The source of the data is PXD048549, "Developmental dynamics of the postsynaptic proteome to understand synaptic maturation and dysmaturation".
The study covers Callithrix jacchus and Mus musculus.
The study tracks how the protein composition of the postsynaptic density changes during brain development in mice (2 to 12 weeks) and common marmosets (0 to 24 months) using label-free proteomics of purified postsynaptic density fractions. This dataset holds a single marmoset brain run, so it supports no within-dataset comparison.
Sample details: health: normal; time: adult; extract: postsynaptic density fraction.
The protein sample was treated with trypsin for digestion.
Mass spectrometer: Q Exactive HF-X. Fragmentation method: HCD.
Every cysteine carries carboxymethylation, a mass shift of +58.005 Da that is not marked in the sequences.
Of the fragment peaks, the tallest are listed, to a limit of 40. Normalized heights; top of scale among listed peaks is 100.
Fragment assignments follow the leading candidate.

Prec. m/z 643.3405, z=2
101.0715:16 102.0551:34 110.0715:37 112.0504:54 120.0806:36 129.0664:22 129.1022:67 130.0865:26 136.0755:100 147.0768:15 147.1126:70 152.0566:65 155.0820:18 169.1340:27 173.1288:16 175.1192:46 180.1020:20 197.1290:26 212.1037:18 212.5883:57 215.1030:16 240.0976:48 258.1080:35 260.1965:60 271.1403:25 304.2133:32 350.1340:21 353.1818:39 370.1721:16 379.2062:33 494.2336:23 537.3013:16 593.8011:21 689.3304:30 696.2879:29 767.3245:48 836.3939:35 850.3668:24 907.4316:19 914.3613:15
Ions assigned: [(147.1126, "y1"), (260.1965, "y2"), (593.8011, "y11(2+)"), (197.1290, "b2"), (129.1022, "y1-H2O"), (130.0865, "y1-NH3"), (169.1340, "a2"), (101.0715, "imm Q"), (102.0551, "imm E")]
Top candidate: VPGSQVEVN(+0.98)DIK
Chance of being right: 40%
Also possible: VPGSQ(+0.98)VEVNDIK [10%]; VPGSQVEVNDIK with an M+1 precursor [10%]
Measured neutral mass: 1284.666 Da